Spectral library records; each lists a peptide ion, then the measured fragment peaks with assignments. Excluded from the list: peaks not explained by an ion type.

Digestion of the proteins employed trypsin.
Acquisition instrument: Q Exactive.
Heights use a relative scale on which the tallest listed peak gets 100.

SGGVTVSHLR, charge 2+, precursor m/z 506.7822
<peaks>
[110.072,8] = imm(H)
[112.087,1] = imm(R-NH3)
[145.061,22] = b2
[158.093,3] = y1-NH3
[173.129,11] = internal VT-CO
[175.120,34] = y1
[183.113,1] = internal VT-H2O
[184.072,2] = b3-H2O
[197.104,2] = internal SH-CO
[201.124,7] = internal VT
[202.083,54] = b3
[214.119,4] = internal GGV
[225.099,10] = internal SH
[240.134,4] = internal GVT-H2O
[251.151,2] = internal HL
[258.145,13] = internal GVT
[273.156,19] = a4
[288.203,8] = y2
[301.151,2] = b4
[315.166,2] = internal GGVT
[324.167,2] = internal VSH
[338.184,3] = internal SHL
[356.710,5] = y6 2+
[384.188,3] = b5-H2O
[402.199,5] = b5
[408.235,5] = y3-NH3
[425.215,4] = internal TVSH
[425.263,8] = y3
[494.280,2] = y4-H2O
[495.268,7] = y4-NH3
[512.296,52] = y4
[594.340,2] = y5-NH3
[611.364,35] = y5
[694.397,4] = y6-H2O
[695.388,7] = y6-NH3
[712.411,100] = y6
[811.474,2] = y7
[868.496,8] = y8
[925.522,2] = y9
</peaks>
Confidence: secure

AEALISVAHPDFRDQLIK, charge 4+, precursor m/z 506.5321
<peaks>
[102.056,54] = imm(E)
[110.072,100] = imm(H)
[120.081,16] = imm(F)
[129.103,23] = y1-H2O
[130.087,19] = y1-NH3
[147.113,19] = y1
[157.134,43] = internal AL-CO
[159.114,15] = internal SV-CO
[173.092,93] = a2
[173.129,6] = internal IS-CO
[181.109,17] = internal AH-CO
[183.077,4] = b2-H2O
[185.129,17] = internal AL
[187.109,10] = internal SV
[187.145,2] = y3 2+
[199.181,21] = internal LI-CO
[201.087,74] = b2
[201.124,8] = internal IS
[209.104,30] = internal AH
[213.087,2] = internal PD
[227.176,5] = internal LI
[235.120,3] = internal HP
[258.145,3] = internal SVA
[260.197,6] = y2
[272.125,19] = b3
[298.213,2] = internal ALI
[308.172,5] = internal VAH
[314.171,2] = internal EAL
[350.146,2] = internal HPD
[371.227,2] = internal ISVA
[395.205,13] = internal SVAH
[419.207,4] = internal DFR
[501.339,2] = y4
[516.254,1] = internal PDFR
[547.264,2] = internal FRDQ
[631.285,5] = internal PDFRD
[919.539,65] = y7
[1034.559,2] = y8
[1113.594,5] = y9-H2O
[1131.616,90] = y9
[1250.657,12] = y10-H2O
[1268.661,16] = y10
[1339.699,10] = y11
[1525.825,28] = y13
</peaks>
Confidence: secure

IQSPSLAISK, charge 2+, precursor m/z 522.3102
<peaks>
[101.071,7] = imm(Q)
[129.102,100] = y1-H2O
[130.086,13] = y1-NH3
[147.113,13] = y1
[216.133,2] = y2-H2O
[225.123,20] = b2-NH3
[234.145,12] = y2
[242.150,23] = b2
[272.159,2] = internal SLA
[280.165,6] = internal PSL-H2O
[298.176,6] = internal PSL
[347.228,5] = y3
[358.222,3] = y7 2+
[369.214,11] = internal PSLA
[385.207,3] = internal SPSL
[418.265,9] = y4
[482.295,4] = internal PSLAI
[531.350,5] = y5
[569.326,4] = internal PSLAIS
[715.431,15] = y7
[802.469,26] = y8
[913.491,4] = y9-NH3
</peaks>
Confidence: secure

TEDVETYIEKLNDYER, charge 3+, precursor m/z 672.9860
<peaks>
[102.055,35] = imm(E)
[136.076,96] = imm(Y)
[158.092,3] = y1-NH3
[175.119,43] = y1
[187.108,49] = internal DV-CO
[201.124,21] = internal VE-CO
[203.103,100] = a2
[213.087,20] = b2-H2O
[215.103,25] = internal DV
[215.139,23] = internal IE-CO
[227.068,5] = internal ED-H2O
[228.134,6] = internal LN
[229.119,8] = internal VE
[231.097,51] = b2
[237.124,15] = internal TY-CO
[240.135,20] = internal EK-H2O
[243.135,7] = internal IE
[245.078,6] = internal ED
[258.143,4] = internal EK
[265.119,15] = internal TY
[328.116,5] = b3-H2O
[344.145,14] = internal EDV
[346.126,28] = b3
[371.229,5] = internal IEK
[427.185,3] = b4-H2O
[445.196,5] = b4
[467.226,37] = y3
[469.237,3] = y7 2+
[582.256,5] = y4
[679.266,4] = y5-NH3
[696.293,26] = y5
[809.379,51] = y6
[937.469,40] = y7
[1066.515,72] = y8
[1179.589,18] = y9
[1180.603,22] = y9 isotope
[1342.667,8] = y10
[1443.693,8] = y11
</peaks>
Confidence: secure

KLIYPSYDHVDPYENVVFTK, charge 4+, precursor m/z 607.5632
<peaks>
[101.108,5] = a1
[102.056,19] = imm(E)
[110.072,26] = imm(H)
[120.081,22] = imm(F)
[129.103,63] = y1-H2O
[130.087,18] = y1-NH3
[136.076,100] = imm(Y)
[147.113,23] = y1
[171.149,2] = internal VV-CO
[186.124,11] = internal NV-CO
[199.144,2] = internal VV
[199.181,4] = internal LI-CO
[214.118,8] = internal NV
[219.150,7] = internal VF-CO
[221.129,5] = internal FT-CO
[226.083,2] = internal EN-H2O
[227.176,3] = internal LI
[230.150,5] = y2-H2O
[233.129,9] = internal YP-CO
[242.186,2] = b2
[244.093,6] = internal EN
[247.145,14] = internal VF
[248.162,31] = y2
[249.124,4] = internal FT
[253.094,2] = internal DH
[261.125,3] = internal YP
[277.155,2] = internal IY
[293.116,2] = internal YE
[313.188,4] = internal NVV
[327.277,2] = a3
[337.260,7] = b3-H2O
[343.162,2] = internal ENV
[352.162,6] = internal DHV
[355.270,5] = b3
[377.217,2] = y3-H2O
[395.230,32] = y3
[463.182,3] = internal PSYD
[467.189,3] = internal DHVD
[490.339,2] = a4
[494.299,32] = y4
[518.336,19] = b4
[600.242,5] = internal PSYDH
[657.324,2] = b11-H2O 2+
[690.391,2] = y6-NH3
[699.307,6] = internal PSYDHV
[707.406,7] = y6
[836.443,6] = y7
[980.509,6] = b8
[981.499,3] = y8-H2O
[1079.559,2] = y9-NH3
[1117.562,10] = b9
[1331.664,53] = b11
[1428.714,9] = b12
</peaks>
Confidence: secure